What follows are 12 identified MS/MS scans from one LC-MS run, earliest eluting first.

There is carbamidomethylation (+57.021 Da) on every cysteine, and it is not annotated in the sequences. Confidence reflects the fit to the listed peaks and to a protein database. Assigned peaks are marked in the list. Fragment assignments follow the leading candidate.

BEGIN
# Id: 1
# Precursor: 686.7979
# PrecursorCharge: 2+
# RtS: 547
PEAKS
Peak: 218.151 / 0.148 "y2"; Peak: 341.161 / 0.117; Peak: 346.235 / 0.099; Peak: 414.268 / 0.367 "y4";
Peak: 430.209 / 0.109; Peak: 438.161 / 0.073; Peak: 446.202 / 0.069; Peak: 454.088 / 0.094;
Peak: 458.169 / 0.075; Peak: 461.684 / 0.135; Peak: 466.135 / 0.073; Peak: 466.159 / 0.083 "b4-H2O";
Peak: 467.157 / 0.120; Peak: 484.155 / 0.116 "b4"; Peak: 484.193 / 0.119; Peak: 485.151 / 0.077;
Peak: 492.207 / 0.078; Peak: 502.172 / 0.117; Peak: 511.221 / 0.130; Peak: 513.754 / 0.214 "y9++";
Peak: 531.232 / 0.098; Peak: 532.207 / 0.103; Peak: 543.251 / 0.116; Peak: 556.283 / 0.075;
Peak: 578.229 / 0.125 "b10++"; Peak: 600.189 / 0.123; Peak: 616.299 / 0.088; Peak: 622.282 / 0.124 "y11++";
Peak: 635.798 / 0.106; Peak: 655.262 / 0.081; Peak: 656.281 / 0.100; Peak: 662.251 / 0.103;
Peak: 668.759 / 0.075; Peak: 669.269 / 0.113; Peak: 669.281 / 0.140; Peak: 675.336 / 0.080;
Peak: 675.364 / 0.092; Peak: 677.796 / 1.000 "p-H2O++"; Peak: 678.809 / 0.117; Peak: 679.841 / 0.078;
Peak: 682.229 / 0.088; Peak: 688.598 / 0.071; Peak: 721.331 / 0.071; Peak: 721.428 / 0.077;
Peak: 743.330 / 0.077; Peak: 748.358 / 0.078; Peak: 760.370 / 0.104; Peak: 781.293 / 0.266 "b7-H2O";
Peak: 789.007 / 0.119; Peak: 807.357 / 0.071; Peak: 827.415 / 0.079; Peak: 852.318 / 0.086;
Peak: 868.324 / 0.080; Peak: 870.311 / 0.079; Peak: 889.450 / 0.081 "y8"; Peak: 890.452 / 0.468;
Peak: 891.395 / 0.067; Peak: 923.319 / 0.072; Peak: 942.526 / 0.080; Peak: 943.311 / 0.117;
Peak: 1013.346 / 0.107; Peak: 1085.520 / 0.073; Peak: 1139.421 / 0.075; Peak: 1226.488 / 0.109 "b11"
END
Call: ECGHDVTCPVAK - 99%

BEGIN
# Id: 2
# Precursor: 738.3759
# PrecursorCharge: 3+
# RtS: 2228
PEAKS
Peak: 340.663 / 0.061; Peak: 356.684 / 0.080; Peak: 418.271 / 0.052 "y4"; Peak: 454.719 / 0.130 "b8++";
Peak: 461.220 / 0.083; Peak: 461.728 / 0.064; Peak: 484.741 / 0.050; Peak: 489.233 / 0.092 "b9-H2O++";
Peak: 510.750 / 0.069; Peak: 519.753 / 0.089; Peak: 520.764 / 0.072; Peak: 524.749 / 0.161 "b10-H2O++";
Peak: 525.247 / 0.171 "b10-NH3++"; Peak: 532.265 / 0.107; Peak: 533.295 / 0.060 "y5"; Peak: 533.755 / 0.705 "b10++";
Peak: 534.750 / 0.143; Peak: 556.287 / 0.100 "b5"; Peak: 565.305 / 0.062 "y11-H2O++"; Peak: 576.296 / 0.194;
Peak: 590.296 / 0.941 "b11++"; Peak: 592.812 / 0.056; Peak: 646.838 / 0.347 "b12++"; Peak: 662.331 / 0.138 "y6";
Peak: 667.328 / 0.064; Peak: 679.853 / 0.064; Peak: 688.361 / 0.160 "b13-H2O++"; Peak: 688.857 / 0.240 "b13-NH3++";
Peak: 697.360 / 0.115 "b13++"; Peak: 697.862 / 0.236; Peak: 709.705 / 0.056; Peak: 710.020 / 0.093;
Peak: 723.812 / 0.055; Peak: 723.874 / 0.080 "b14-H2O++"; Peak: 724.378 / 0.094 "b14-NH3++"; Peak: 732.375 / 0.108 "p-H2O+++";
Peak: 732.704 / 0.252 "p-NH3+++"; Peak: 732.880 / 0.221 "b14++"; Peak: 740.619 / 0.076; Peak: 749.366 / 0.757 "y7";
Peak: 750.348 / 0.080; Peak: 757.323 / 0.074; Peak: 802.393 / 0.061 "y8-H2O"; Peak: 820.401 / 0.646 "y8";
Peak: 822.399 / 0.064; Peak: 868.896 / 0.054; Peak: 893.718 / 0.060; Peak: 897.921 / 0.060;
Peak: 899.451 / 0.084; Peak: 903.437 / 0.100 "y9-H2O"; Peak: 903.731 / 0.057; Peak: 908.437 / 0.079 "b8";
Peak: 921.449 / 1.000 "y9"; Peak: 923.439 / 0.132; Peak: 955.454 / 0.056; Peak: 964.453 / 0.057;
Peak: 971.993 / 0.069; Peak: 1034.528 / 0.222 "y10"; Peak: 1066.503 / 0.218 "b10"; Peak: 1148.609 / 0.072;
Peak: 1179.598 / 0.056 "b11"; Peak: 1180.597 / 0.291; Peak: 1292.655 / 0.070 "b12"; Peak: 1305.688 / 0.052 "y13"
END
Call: SLAFHHSQSALLTASEDGTLK - 99%

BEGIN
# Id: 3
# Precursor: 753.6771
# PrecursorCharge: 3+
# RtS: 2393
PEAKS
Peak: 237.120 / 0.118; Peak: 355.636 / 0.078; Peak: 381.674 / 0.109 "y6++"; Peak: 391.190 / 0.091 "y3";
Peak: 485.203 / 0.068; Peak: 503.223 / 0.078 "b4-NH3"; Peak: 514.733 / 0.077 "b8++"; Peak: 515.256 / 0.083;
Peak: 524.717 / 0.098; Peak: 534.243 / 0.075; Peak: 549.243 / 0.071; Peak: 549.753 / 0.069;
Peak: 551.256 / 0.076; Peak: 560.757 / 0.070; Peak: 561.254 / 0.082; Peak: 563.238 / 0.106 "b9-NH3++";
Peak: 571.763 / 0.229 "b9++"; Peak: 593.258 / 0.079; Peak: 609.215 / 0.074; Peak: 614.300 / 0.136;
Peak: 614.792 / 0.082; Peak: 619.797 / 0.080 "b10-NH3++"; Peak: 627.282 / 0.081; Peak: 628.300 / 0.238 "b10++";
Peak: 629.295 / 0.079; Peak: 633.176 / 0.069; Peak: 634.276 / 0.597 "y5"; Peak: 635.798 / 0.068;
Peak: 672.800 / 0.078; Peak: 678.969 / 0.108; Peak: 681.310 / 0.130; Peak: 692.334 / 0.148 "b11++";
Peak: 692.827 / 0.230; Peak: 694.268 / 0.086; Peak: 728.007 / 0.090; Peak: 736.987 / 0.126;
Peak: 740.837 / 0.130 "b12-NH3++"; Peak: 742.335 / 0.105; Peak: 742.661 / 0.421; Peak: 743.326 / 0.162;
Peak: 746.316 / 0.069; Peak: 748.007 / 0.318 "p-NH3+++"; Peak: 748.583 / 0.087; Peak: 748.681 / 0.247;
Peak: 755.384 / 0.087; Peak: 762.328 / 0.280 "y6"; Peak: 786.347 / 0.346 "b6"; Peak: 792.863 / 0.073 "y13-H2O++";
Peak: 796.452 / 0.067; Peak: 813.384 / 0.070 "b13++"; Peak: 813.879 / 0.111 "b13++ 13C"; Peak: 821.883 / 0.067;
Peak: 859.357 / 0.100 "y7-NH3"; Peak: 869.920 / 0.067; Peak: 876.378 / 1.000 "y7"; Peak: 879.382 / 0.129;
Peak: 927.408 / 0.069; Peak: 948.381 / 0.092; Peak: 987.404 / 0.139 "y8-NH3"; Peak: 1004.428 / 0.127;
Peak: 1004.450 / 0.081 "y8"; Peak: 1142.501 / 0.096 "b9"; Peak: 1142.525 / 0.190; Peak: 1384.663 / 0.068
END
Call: LDYQHEIENLQNQQDSER - 90%

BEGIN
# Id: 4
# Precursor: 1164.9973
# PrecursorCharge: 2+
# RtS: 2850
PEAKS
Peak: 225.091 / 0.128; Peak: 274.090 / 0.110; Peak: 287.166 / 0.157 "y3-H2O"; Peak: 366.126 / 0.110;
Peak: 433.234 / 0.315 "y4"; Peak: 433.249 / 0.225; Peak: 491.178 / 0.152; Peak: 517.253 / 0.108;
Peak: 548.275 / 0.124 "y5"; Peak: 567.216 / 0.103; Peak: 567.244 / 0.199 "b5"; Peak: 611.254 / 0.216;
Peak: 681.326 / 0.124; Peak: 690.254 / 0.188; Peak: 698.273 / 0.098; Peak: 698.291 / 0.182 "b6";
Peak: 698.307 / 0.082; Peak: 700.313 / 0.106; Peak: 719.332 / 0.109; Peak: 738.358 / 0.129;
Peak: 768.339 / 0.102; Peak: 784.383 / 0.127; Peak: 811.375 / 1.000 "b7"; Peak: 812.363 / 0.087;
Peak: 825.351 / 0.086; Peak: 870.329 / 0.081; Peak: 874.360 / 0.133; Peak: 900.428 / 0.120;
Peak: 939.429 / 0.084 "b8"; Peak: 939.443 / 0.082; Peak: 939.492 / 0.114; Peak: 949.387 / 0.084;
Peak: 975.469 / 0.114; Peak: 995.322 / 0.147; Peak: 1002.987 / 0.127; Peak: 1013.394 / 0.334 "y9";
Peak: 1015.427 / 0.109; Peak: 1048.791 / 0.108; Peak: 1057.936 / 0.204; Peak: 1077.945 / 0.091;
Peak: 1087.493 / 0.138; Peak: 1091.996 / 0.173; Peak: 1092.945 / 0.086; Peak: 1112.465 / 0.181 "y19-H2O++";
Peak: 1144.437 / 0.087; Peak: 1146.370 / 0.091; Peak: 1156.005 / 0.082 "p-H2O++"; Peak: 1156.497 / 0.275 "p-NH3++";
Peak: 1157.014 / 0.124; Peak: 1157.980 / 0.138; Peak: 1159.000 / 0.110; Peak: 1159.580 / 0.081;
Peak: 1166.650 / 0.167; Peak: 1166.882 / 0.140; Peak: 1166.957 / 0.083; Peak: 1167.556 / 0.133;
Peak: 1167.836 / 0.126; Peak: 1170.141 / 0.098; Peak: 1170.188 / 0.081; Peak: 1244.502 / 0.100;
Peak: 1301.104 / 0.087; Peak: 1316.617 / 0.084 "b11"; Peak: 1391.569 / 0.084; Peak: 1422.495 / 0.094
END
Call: SHNLDMIQFTESCSMDQSAK - 90%

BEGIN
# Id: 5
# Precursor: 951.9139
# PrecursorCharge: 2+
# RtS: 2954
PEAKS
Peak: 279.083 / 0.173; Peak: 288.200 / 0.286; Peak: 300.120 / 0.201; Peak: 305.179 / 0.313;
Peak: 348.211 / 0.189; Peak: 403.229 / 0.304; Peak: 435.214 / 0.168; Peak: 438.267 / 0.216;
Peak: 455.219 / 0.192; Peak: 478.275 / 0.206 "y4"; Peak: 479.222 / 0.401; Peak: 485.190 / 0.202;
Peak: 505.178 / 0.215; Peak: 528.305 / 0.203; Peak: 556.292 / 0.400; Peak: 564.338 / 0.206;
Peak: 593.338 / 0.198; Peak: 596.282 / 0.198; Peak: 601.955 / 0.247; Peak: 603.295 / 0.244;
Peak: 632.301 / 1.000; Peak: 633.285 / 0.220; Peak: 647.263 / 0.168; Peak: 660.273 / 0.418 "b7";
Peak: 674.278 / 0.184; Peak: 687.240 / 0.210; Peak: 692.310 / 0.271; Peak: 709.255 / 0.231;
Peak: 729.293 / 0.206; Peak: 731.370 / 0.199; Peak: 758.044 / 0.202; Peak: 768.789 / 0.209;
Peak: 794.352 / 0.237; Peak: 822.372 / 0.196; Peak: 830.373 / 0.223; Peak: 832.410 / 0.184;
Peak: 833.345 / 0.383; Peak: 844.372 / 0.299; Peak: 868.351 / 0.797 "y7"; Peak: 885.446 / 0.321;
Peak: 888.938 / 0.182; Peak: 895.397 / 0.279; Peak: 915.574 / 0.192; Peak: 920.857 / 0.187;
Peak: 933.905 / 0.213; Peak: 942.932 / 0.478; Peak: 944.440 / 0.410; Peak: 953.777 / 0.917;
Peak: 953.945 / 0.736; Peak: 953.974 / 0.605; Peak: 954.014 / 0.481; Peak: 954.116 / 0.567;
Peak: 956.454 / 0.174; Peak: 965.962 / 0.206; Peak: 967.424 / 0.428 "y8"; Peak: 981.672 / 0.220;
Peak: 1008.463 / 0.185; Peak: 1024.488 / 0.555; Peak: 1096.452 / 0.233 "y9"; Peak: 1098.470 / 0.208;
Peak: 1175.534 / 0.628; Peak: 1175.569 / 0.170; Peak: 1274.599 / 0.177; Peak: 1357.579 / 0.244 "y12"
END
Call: NLSACGGFEVCDDMVTK - 90%

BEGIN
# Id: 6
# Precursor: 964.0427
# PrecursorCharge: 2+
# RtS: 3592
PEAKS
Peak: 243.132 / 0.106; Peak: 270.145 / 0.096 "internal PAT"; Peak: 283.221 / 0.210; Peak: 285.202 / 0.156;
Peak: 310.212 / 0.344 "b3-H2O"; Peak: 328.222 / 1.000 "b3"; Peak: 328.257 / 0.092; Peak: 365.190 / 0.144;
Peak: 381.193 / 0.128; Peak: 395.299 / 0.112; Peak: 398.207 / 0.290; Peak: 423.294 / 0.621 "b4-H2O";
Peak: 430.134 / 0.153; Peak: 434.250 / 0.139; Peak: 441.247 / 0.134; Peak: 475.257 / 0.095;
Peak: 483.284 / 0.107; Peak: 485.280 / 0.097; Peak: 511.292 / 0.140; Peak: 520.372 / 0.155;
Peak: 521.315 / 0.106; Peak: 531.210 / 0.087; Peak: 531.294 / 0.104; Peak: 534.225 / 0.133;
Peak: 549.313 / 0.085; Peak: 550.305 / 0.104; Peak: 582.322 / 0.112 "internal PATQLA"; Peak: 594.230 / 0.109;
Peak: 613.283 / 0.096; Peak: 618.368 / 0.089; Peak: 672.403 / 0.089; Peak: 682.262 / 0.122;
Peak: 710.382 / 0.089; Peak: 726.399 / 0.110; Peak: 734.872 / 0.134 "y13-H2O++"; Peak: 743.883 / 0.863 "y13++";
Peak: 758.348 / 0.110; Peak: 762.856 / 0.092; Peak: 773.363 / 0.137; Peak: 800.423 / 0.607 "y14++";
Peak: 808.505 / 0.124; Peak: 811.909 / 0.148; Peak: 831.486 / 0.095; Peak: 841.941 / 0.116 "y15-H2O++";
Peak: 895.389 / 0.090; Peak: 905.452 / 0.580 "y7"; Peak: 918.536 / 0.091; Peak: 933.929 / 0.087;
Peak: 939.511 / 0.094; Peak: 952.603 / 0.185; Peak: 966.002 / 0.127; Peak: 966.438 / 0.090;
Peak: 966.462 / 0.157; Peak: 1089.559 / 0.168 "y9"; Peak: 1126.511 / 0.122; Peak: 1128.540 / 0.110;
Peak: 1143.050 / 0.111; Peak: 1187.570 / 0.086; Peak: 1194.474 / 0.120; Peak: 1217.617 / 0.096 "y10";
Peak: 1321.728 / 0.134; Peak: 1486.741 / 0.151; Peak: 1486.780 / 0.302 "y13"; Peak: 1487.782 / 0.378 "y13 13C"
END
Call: IITIPATQLAQCQLQTK - 90%

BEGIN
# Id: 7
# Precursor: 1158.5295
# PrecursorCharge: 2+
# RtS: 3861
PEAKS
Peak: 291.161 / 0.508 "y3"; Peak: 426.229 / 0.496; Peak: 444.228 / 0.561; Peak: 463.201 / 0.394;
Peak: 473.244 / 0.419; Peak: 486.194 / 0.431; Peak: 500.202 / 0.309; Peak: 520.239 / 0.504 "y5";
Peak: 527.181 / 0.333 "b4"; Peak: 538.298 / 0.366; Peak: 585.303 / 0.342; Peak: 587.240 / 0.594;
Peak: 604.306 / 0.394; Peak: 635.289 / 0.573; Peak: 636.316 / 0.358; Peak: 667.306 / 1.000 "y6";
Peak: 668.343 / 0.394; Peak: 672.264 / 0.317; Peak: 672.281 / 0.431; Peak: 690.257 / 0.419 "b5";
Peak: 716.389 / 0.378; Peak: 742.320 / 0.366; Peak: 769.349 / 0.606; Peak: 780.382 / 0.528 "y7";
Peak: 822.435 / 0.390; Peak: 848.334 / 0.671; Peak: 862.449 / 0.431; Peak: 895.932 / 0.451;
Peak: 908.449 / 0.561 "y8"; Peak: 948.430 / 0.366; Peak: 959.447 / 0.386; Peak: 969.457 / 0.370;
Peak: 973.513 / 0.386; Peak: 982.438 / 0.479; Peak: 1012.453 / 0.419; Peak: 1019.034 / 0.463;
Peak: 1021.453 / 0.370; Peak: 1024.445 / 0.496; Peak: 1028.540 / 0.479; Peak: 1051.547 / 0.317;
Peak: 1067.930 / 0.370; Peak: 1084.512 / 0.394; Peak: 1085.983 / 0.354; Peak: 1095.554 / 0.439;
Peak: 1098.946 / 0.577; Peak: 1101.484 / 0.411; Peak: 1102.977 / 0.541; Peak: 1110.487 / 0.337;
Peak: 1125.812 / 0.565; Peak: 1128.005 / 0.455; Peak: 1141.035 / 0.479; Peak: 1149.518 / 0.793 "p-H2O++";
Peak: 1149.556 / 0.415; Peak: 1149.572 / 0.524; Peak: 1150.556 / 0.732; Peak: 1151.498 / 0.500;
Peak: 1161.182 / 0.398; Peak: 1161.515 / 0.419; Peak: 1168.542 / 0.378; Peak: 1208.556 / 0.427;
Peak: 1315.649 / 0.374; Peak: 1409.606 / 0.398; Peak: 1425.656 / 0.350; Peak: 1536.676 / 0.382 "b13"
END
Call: EMEHYFSQGLSVQLFNDGSK - 90%

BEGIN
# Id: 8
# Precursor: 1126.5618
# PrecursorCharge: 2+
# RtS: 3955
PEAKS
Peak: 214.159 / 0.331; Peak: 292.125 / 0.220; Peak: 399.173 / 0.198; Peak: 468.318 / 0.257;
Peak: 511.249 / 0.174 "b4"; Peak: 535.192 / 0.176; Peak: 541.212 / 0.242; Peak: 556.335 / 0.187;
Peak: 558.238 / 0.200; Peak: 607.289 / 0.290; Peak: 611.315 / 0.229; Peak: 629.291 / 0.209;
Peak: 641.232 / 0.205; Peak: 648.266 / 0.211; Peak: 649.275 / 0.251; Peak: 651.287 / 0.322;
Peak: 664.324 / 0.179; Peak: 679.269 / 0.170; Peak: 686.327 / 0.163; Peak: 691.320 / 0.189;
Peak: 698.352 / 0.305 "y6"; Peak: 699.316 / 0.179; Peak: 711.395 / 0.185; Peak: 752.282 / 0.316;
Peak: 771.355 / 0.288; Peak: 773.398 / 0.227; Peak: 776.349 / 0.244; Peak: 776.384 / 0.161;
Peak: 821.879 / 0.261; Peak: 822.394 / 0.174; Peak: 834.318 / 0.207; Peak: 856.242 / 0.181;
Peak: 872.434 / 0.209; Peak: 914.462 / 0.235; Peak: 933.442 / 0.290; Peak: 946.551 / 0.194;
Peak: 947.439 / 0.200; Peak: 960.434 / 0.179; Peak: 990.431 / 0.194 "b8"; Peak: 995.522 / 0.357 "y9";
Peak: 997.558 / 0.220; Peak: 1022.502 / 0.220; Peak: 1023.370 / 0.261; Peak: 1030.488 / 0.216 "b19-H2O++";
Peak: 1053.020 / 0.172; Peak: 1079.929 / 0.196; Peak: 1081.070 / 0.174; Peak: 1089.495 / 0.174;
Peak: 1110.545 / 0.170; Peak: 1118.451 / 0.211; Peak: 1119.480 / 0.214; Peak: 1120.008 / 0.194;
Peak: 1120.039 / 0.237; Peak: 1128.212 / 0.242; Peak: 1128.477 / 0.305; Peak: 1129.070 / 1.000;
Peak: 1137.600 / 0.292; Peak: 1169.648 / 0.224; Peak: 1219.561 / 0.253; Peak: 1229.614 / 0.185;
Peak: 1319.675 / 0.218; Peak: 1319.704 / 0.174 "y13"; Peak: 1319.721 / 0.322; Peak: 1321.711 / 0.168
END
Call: YYALVCYGPGIPISTLHDGR - 90%

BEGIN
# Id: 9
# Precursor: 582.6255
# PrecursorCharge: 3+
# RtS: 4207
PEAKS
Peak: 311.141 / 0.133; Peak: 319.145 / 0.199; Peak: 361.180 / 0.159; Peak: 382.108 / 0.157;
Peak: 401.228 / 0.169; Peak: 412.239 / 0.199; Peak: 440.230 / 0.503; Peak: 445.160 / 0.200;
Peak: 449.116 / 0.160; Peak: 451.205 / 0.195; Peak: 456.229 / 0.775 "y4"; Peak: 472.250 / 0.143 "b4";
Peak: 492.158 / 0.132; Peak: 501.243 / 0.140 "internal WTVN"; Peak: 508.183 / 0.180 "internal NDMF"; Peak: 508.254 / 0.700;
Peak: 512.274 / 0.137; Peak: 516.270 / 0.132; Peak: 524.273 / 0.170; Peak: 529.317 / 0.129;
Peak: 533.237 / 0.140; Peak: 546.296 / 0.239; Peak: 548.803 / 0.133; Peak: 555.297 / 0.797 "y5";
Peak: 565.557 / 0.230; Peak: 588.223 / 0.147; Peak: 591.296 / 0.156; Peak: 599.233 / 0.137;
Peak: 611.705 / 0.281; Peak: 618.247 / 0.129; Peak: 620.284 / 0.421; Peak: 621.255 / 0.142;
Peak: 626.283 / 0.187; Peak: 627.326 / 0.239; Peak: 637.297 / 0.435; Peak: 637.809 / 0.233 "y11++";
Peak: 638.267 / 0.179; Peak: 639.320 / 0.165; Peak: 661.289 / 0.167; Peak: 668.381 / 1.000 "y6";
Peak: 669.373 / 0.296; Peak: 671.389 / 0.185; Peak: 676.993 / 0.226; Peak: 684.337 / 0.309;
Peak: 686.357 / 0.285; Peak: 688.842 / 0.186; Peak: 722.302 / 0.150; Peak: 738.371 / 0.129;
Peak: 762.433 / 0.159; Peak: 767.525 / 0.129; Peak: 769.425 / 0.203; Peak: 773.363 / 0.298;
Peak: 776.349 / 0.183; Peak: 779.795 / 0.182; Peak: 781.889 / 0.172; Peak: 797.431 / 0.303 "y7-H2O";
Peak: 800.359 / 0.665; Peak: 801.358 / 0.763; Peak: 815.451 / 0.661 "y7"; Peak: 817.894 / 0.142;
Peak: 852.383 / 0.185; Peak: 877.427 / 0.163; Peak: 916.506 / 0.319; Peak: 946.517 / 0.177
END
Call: IAWTVNDMFIVGSHR - 90%

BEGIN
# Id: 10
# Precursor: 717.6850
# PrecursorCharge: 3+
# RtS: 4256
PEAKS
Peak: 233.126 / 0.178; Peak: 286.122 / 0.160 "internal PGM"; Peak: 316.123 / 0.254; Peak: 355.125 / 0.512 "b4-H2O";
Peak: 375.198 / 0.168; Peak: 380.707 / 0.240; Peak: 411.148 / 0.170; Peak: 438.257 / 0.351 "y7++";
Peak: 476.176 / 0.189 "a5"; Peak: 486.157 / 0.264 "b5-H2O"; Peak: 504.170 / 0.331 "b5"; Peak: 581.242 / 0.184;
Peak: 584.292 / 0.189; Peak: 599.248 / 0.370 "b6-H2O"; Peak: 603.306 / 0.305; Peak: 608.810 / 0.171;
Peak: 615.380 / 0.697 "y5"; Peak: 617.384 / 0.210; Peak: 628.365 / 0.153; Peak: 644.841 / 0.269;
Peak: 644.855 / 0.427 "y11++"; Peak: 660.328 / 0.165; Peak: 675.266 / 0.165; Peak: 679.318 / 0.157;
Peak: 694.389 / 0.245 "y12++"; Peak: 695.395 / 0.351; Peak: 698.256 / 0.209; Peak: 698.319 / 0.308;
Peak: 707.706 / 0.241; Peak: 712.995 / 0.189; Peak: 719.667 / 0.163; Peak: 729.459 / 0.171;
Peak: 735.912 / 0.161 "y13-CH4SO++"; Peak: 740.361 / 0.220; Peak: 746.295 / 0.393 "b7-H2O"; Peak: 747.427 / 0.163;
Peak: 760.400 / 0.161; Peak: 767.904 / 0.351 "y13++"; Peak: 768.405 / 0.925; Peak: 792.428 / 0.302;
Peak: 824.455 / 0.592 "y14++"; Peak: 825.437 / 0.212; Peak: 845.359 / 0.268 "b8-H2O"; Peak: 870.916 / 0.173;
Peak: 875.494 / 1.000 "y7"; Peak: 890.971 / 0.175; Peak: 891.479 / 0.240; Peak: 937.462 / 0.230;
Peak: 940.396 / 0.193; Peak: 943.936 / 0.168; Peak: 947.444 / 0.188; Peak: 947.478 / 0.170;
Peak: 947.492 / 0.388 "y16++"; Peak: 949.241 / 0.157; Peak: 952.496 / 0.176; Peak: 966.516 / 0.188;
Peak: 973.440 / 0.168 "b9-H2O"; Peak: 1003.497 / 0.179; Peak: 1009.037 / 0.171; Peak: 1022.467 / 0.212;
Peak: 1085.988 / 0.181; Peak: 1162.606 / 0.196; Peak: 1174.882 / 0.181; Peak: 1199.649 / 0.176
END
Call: EGADMLM[Oxidation]VKPGMPYLDIVR - 90%

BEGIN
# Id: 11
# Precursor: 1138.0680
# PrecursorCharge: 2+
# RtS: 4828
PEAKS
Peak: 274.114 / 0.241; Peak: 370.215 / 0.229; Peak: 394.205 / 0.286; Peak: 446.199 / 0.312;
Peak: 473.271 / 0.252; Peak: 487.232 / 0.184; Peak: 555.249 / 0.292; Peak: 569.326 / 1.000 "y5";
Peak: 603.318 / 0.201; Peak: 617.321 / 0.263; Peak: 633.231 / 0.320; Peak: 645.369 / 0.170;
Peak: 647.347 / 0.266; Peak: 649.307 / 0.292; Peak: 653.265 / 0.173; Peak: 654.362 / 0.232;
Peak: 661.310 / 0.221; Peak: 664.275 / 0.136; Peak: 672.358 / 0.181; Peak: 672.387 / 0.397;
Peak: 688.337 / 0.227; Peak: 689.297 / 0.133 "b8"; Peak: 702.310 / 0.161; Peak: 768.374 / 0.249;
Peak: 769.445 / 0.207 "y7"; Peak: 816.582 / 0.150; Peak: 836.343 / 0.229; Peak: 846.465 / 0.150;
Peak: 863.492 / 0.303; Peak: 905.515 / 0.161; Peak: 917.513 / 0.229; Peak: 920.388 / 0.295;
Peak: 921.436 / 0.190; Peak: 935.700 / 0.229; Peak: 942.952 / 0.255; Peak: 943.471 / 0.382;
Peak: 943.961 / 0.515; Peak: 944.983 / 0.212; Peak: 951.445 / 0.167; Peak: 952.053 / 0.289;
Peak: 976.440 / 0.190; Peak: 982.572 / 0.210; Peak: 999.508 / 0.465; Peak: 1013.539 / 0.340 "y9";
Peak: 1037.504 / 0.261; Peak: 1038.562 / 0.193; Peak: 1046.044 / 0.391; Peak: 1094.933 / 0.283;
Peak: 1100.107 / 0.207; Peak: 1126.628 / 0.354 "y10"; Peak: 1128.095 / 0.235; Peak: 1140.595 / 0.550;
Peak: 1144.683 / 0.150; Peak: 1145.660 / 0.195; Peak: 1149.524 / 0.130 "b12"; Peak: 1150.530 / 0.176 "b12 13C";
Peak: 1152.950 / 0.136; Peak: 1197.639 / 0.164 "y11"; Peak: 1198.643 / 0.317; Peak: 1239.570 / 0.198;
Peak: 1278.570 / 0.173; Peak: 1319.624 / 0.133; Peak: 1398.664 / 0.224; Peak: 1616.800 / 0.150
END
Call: GTEAAGAMFLEAIPM[Oxidation]SIPPEVK - 90%

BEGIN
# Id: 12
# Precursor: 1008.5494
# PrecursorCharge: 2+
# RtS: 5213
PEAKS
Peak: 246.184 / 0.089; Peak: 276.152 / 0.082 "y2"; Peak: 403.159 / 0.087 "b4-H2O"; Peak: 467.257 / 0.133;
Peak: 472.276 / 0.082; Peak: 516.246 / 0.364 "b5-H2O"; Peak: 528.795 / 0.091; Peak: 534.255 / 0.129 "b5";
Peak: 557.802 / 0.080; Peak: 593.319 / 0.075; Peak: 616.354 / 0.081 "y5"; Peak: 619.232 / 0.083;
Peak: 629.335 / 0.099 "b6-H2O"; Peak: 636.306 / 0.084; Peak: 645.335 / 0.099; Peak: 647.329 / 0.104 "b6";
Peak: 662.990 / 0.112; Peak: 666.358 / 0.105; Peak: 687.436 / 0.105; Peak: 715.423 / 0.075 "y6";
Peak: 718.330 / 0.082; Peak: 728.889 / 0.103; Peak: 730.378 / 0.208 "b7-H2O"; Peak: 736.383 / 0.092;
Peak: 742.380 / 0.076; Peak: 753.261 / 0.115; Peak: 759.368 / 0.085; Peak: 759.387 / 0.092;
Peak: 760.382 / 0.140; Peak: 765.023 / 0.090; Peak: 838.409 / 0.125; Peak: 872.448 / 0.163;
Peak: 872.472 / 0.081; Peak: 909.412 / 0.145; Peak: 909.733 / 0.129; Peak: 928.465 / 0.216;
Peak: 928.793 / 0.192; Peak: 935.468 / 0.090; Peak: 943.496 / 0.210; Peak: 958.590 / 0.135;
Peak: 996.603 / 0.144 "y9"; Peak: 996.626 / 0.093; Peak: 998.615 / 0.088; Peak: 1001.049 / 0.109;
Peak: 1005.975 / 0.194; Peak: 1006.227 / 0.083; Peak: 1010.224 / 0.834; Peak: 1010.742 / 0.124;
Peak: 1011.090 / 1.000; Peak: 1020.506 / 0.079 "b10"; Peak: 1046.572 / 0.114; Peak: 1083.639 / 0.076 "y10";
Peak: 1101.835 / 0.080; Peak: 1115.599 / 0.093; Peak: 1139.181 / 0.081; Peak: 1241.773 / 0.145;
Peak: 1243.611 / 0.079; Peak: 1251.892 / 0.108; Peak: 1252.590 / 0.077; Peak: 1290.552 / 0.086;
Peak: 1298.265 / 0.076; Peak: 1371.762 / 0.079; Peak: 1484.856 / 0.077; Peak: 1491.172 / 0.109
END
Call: DFASILTNASPLAVNLLEK - 90%

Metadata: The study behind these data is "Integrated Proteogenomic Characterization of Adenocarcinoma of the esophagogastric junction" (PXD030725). The sample derives from Homo sapiens. Proteomic and phosphoproteomic profiling of esophagogastric junction adenocarcinoma tumors and paired normal adjacent tissues from patients. The design supports tumor versus normal adjacent tissue comparisons and comparison of proteomic subtypes among tumors. Sample details: material: esophagogastric junction tissue. Digestion protease: trypsin. The instrument used was autoflex.